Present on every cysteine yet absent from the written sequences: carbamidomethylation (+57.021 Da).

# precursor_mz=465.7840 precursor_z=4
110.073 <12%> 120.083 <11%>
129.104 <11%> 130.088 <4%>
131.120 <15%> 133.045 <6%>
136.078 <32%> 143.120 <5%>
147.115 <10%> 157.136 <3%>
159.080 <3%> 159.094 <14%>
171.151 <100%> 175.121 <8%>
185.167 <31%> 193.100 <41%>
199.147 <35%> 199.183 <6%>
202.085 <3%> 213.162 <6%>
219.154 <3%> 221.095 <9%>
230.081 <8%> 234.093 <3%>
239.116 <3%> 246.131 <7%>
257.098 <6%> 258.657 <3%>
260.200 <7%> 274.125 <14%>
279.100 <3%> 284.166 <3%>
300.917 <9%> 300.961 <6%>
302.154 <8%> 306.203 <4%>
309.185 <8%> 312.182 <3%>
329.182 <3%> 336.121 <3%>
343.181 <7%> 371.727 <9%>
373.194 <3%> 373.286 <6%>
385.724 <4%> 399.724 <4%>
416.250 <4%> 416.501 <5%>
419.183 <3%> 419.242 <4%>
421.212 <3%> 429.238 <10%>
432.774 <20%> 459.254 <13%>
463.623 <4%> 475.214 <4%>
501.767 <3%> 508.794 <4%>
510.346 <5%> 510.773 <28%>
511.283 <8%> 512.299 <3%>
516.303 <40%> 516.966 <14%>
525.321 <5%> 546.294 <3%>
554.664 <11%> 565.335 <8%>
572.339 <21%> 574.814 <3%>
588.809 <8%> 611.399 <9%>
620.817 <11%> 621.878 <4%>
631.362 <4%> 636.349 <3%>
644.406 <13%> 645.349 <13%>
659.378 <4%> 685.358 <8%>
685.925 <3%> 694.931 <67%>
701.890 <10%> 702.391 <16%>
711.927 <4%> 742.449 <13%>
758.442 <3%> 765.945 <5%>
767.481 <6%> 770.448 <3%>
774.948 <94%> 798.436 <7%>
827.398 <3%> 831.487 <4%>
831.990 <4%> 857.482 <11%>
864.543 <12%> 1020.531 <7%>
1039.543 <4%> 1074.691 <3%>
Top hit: VVICTGRPLPGVTHLLK (confidence 0.99)
Calculated monoisotopic mass: 1859.0815 Da; Error: +13.6 ppm; Intensity explained: 50%; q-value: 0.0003; Observed mass: 1859.107 Da
Interpreted peaks: {"110.073": "imm. H", "129.104": "y1-H2O", "130.088": "y1-NH3", "133.045": "imm. C(cam)", "147.115": "y1", "159.080": "internal TG", "171.151": "a2", "185.167": "internal VI-CO", "199.147": "b2", "213.162": "internal VI", "239.116": "internal TH", "246.131": "internal IC-CO", "260.200": "y2", "274.125": "internal IC", "306.203": "y5^2", "373.194": "internal VIC", "373.286": "y3", "416.250": "y15^4", "416.501": "y15^4 isotope", "432.774": "y8^2", "463.623": "y13^3", "475.214": "internal CTGR", "510.346": "y4", "516.966": "y14^3", "554.664": "y15^3", "611.399": "y5", "644.406": "y12^2", "685.925": "y13-H2O^2", "694.931": "y13^2", "765.945": "y14-H2O^2", "767.481": "y7", "774.948": "y14^2", "831.487": "y15^2", "831.990": "y15^2 isotope", "864.543": "y8"}

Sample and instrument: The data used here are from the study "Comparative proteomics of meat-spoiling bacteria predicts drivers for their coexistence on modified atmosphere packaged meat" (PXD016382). Recorded for this sample: material: bacterial cells; medium: meat simulation medium; time: exponential growth phase. The digest was prepared with trypsin. MS/MS on Q Exactive HF-X, fragmentation by HCD.